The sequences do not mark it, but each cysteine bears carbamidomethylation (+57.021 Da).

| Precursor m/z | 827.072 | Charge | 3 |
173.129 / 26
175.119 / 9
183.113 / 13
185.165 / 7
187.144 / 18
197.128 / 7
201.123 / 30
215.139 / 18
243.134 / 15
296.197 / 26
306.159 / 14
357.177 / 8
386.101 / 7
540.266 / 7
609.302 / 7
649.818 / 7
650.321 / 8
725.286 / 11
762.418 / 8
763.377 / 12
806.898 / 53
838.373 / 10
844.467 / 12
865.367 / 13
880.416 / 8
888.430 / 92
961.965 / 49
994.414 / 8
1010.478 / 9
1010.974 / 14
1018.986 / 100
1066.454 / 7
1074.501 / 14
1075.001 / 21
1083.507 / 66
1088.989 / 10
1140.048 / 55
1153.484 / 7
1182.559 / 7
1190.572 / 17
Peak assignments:
173.129 → a2
175.119 → y1
183.113 → b2-H2O
187.144 → TL-CO internal
197.128 → TL-H2O internal
201.123 → b2
215.139 → TL internal
243.134 → LE internal
296.197 → b3-H2O
306.159 → y2
357.177 → LEN internal
540.266 → b5-NH3
649.818 → y10++
650.321 → y10++ 13C
763.377 → y12++
806.898 → y13++
888.430 → y14++
961.965 → y15++
1010.478 → y16-NH3++
1010.974 → y16-NH3++ 13C
1018.986 → y16++
1074.501 → y17-H2O++
1075.001 → y17-NH3++
1083.507 → y17++
1140.048 → y18++
1190.572 → y19++
Likeliest peptide: VTLENFYSNLIAQHEEREMR
Probability correct: 99%
Modifications: none
Elemental formula: C107H167N31O35S
Calculated monoisotopic mass: 2478.1962 Da
Cleavages seen: 11 of 19

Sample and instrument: Material from Homo sapiens was analysed. Digested with trypsin. Fragmentation technique: HCD.